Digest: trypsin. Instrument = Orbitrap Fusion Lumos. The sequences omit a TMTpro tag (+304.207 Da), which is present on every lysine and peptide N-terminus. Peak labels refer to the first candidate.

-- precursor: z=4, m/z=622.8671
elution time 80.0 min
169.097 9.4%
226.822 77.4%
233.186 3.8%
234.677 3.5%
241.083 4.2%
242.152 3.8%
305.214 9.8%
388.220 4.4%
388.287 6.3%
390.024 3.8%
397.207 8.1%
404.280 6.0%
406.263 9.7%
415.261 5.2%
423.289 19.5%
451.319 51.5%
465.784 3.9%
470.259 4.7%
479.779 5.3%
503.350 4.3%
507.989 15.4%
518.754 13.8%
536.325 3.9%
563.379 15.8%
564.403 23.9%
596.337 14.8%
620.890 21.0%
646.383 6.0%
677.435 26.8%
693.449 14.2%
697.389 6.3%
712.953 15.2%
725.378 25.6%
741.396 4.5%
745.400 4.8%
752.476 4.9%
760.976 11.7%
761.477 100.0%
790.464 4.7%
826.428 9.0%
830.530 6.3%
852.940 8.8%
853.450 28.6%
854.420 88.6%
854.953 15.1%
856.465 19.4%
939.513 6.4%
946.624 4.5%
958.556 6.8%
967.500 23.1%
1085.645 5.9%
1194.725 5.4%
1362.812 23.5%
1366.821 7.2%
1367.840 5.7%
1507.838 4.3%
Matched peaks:
mz,ion
451.319,y1 +K
564.403,y2 +L
693.449,y3 +E
563.379,y4^2 +K
620.890,y5^2 +D
677.435,y6^2 +L
712.953,y7^2 +A
761.477,y8^2 +P
507.989,y8^3
406.263,b1 +T
596.337,b2 +W[Trp->Kynurenin]
725.378,b3 +E
854.420,b4 +E
967.500,b5 +I
752.476,y8-18^2
697.389,a3
826.428,a4
939.513,a5
169.097,internal-PA
397.207,internal-PALD
790.464,internal-LDKE
958.556,internal-PALDKE
305.214,tag ion
Top candidate: TW[Trp->Kynurenin]EEIPALDKELK, 90%
Molecular formula: C95[13C]21H189N19[15N]6O33 | Cleavages seen: 12 of 12 | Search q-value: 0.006 | Organism: Escherichia coli | Residues whose order the peaks leave open: none